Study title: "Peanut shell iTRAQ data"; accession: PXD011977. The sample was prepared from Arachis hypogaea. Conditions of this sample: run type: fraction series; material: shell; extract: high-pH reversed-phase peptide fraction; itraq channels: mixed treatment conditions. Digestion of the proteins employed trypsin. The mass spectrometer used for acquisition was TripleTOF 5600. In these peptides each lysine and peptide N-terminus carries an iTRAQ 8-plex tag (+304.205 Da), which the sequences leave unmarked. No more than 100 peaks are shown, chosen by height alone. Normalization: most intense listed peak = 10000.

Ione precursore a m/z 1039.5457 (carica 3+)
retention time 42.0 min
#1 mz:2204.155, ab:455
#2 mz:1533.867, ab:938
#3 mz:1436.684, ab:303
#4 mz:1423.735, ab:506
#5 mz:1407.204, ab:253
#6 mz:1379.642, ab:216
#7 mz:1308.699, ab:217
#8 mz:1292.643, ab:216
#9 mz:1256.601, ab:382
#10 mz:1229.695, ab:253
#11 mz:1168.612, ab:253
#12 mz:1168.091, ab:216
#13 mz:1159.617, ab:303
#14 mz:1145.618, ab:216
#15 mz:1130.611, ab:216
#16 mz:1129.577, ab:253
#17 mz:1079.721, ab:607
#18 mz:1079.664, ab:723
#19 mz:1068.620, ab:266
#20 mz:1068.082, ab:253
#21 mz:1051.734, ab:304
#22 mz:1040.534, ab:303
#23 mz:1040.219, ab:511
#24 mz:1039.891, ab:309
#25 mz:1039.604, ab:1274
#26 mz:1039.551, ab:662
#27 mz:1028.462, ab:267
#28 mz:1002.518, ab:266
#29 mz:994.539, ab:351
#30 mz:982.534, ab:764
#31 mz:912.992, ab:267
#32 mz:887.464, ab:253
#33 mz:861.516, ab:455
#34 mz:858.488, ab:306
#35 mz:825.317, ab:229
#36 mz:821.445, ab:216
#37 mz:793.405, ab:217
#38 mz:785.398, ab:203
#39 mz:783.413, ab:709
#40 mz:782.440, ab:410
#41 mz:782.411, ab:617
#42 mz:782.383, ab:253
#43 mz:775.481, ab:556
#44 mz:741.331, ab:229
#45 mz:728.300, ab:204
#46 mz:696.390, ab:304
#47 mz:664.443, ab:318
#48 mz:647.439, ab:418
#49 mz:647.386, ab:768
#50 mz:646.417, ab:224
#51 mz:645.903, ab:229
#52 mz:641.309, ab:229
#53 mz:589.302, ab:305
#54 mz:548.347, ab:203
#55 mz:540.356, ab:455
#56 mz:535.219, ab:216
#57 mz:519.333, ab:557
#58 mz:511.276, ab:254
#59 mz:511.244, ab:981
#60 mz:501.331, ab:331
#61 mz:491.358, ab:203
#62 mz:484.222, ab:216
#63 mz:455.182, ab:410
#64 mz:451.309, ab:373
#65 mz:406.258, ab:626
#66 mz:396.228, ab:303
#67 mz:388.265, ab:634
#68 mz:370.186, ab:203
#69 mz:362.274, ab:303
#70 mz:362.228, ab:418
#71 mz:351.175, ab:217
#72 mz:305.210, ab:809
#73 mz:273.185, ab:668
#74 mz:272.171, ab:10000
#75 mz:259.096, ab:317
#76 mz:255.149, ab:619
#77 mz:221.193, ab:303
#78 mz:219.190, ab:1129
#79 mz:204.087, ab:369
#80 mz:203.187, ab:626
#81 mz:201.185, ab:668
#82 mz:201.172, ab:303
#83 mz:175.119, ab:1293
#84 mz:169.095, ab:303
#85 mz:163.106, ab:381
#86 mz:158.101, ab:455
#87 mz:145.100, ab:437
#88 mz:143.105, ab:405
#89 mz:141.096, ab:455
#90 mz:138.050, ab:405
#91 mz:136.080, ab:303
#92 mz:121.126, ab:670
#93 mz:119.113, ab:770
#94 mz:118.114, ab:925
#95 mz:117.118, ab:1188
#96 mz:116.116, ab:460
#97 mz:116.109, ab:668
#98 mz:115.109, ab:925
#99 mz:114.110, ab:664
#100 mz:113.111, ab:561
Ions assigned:
175.119  y1 +R
272.171  y2 +P
782.411  y7
982.534  y9 +SL
1129.577  y10 +F
1292.643  y11 +Y
406.258  b1 +T
1079.721  b4 +LQK
540.356  b4^2+
645.903  b7^2+ +PGG
1533.867  b10 +AGD
912.992  b13^2+ +FGS
994.539  b14^2+ +Y
1068.082  b15^2+ +F
1308.699  b20^2+
255.149  y2-17
484.222  y4-17
501.331  b2-18
2204.155  b16-18
1159.617  b17-17^2+
491.358  a2
1039.551  precursor^3+
305.210  tag ion
113.111  tag reporter
114.110  tag reporter
115.109  tag reporter
116.109  tag reporter
116.116  tag reporter
117.118  tag reporter
118.114  tag reporter
119.113  tag reporter
1039.891  precursor^3+ isotope
1040.219  precursor^3+ 2nd isotope
Interpretation: TLQKPGGAGDFGSYFSLPALNDPR
Posterior probability: 0.90
Mods: only the fixed ones; Molecular formula: C127[13C]14H218N36[15N]2O41; Explained intensity: 51%; Bond coverage: 11 of 23; From protein: Aconitate hydratase (Ahy_Scaffold1g107159, A0A444WUR2); Order not shown by the fragments: L2-K4, P5-G7, A8-D10, F11-S13, S16-L17, P18-L20, N21-D22